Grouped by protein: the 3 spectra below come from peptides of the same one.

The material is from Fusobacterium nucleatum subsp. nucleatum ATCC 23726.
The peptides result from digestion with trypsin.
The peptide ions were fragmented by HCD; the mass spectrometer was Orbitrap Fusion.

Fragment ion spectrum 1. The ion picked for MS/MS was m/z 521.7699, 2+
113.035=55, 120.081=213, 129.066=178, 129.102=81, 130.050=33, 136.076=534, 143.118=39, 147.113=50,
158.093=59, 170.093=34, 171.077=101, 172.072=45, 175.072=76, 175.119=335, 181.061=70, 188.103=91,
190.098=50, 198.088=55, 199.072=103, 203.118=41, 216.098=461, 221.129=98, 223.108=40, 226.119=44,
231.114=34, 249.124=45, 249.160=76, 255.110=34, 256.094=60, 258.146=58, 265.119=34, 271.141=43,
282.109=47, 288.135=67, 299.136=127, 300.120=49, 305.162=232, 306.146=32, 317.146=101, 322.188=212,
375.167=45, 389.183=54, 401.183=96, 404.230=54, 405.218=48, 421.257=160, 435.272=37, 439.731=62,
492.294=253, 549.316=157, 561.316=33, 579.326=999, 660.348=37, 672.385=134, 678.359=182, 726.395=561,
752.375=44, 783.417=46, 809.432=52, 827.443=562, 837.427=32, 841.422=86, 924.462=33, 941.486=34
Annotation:
y1	175.12
y2	322.19
y3	421.26
y4	492.29
y5	579.33
y6	726.40
y7	827.44
y8	941.49
b2	216.10
b3	317.15
y1-NH3	158.09
y2-NH3	305.16
y3-NH3	404.23
y5-H2O	561.32
y7-H2O	809.43
y7-H2O++	405.22
y8-NH3	924.46
b2-H2O	198.09
b2-NH3	199.07
b3-H2O	299.14
b3-NH3	300.12
a2	188.10
internal-TF-CO	221.13
internal-TF-H2O	231.11
internal-TF	249.12
internal-SAV	258.15
internal-FSA-H2O	288.14
internal-FSA	306.15
Imm-F	120.08
Possible identities:
1. TNTFSAVFR: near certain, 99%

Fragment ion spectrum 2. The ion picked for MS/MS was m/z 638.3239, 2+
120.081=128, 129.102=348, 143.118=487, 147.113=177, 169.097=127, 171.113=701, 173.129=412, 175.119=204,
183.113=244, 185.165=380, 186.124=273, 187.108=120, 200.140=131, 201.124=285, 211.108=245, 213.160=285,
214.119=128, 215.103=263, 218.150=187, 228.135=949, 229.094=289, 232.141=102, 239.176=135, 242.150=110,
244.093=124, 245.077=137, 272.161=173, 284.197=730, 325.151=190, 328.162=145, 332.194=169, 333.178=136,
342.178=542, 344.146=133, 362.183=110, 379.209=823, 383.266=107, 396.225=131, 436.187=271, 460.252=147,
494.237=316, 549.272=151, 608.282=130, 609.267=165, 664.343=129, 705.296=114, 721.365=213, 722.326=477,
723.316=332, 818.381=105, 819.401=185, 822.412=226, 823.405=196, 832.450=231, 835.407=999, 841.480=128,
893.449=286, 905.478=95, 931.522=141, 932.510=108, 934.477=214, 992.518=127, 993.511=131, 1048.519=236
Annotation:
y1	175.12
y2	232.14
y3	379.21
y4	494.24
y5	608.28
y6	722.33
y7	835.41
y8	934.48
y9	1048.52
b2	228.14
b3	342.18
y3-NH3	362.18
y6-NH3	705.30
y7-NH3	818.38
b2-NH3	211.11
b3-NH3	325.15
a2	200.14
internal-NNV	328.16
Imm-F	120.08
Possible identities:
1. LNNVLNNDFGR: near certain, 99%
Probably mixed in: AVIVATGGFGANAK/2 at m/z 638.35, with y1 147.11, b2 171.11, y2 218.15, b3 284.20, y3 332.19, b4 383.27, y5 460.25, y7 664.34, y8 721.37, y9 822.41, y10 893.45, y11 992.52

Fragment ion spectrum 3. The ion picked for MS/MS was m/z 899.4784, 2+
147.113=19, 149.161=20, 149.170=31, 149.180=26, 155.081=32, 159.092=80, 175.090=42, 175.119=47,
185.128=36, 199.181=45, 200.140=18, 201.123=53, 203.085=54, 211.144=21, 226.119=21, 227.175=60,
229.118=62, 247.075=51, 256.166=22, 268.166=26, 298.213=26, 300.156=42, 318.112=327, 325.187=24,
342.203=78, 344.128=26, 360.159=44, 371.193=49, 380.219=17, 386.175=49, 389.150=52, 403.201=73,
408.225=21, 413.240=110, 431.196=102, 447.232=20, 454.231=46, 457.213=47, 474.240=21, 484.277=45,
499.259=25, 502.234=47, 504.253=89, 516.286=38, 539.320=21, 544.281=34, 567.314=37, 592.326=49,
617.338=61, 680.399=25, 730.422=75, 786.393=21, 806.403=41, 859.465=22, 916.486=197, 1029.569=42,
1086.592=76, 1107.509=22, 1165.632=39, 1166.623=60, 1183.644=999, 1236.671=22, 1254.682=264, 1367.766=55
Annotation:
y1	175.12
y4	447.23
y5	504.25
y6	617.34
y7	730.42
y8	859.47
y9	916.49
y10	1029.57
y11	1086.59
y12	1183.64
y12++	592.33
y13	1254.68
y14	1367.77
b2	203.09
b3	318.11
b4	431.20
b5	544.28
y12-H2O	1165.63
y12-NH3	1166.62
y13-H2O	1236.67
a2	175.09
a4	403.20
a5	516.29
internal-PG	155.08
internal-LA	185.13
internal-LL-CO	199.18
internal-DL-CO	201.12
internal-APG	226.12
internal-LL	227.18
internal-DL	229.12
internal-MD	247.08
internal-PGI	268.17
internal-LLA	298.21
internal-IGE	300.16
internal-PGIG	325.19
internal-DLL	342.20
internal-MDL	360.16
internal-DLLA	413.24
internal-PGIGE	454.23
internal-PGIGEI	567.31
Possible identities:
1. AMDLLAPGIGEIIGGSQR: near certain, 99%

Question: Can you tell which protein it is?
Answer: Asparagine--tRNA ligase (asnS, Q8RH70).

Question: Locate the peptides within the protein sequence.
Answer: TNTFSAVFR (126-134), LNNVLNNDFGR (295-305), AMDLLAPGIGEIIGGSQR (374-391).

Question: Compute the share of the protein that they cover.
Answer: 38 of its 461 residues (8%).